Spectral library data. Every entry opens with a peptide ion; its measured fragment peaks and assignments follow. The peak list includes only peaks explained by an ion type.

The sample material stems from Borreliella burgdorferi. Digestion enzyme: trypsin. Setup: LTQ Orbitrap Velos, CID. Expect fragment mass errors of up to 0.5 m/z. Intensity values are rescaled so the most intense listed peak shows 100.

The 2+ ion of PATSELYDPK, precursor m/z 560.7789
<pre>
1023.51	4 = y9
953.44	8 = y8 iso1
952.43	19 = y8
878.38	36 = b8 iso1
877.34	100 = b8
860.37	7 = b8-H2O iso1
859.39	19 = b8-H2O
852.49	3 = y7 iso1
851.39	5 = y7
764.45	3 = y6
763.47	2 = b7 iso1
762.42	5 = b7
636.30	1 = y5 iso1
635.38	5 = y5
599.32	4 = b6
551.58	58 = p-H2O^2
522.19	5 = y4
486.26	4 = b5
359.30	4 = y3
244.21	46 = y2
226.12	10 = y2-H2O
</pre>
Match confidence: 99%

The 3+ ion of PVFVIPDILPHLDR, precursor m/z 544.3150
<pre>
1076.56	12 = y9 iso1
1075.56	28 = y9
995.63	2 = b9 iso1
994.50	4 = b9
882.52	5 = b8 iso1
881.43	16 = b8
863.56	3 = y7
769.50	4 = b7 iso1
768.49	13 = b7
751.45	3 = y6 iso1
750.42	8 = y6
717.91	100 = y12^2
644.60	20 = y11^2
638.40	14 = y5 iso1
637.38	60 = y5
594.99	53 = y10^2
557.34	3 = b5 iso1
556.26	13 = b5
444.36	4 = b4 iso1
443.27	16 = b4
432.49	23 = y7^2 or b8-H2O^2
344.34	12 = b3
319.41	25 = y5^2
197.13	11 = b2
175.12	2 = y1
169.16	7 = a2
</pre>
Match confidence: 99%